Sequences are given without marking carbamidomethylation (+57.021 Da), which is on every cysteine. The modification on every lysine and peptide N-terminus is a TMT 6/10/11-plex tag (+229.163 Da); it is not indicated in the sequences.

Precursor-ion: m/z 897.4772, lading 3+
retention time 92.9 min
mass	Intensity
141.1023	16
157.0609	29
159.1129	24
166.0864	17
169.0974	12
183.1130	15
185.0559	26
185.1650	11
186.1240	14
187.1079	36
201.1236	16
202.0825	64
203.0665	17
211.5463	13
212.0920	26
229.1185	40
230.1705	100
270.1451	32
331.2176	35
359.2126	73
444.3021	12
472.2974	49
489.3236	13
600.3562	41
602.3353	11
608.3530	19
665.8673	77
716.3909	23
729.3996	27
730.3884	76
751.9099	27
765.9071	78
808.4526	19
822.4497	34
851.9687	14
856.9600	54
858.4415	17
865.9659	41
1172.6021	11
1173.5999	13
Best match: ELQEEKDEALSVLDSNVSNL
Certainty: 99%
Runners-up: none
Modifications: only the fixed ones; Formula: C109[13C]8H194N26[15N]2O43; Precursor error: +1.3 ppm; Share of listed intensity explained: 78%; Backbone bonds with an ion: 11 of 19; From protein: Malate dehydrogenase (Mdh1, Q8MQS7)
Ion assignments: 159.1129 [int SV-CO], 169.0974 [int SV-H2O], 183.1130 [int LS-H2O], 185.0559 [int DS-H2O], 187.1079 [int SV], 201.1236 [int LS], 202.0825 [int SN], 203.0665 [int DS], 229.1185 [y2-NH3+], 230.1705 [cleaved tag], 331.2176 [a1+], 359.2126 [b1+], 444.3021 [a2+], 472.2974 [b2+], 600.3562 [b3+], 602.3353 [int EKD], 608.3530 [b6++], 665.8673 [b7++], 729.3996 [b4+], 730.3884 [b8++], 765.9071 [b9++], 822.4497 [b10++], 856.9600 [b11-H2O++], 858.4415 [b5+], 865.9659 [b11++]

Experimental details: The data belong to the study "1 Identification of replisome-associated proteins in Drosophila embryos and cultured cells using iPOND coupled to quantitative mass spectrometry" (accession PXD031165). The biological source of the sample is Drosophila melanogaster. Experimental condition: material: whole embryos; time: 3-5 h after egg laying (post-MZT); extract: iPOND streptavidin pull-down of EdU-labelled nascent chromatin; multiplexed conditions: EdU pulse and thymidine chase replicates. The sample was digested using trypsin. The method of fragmentation was HCD.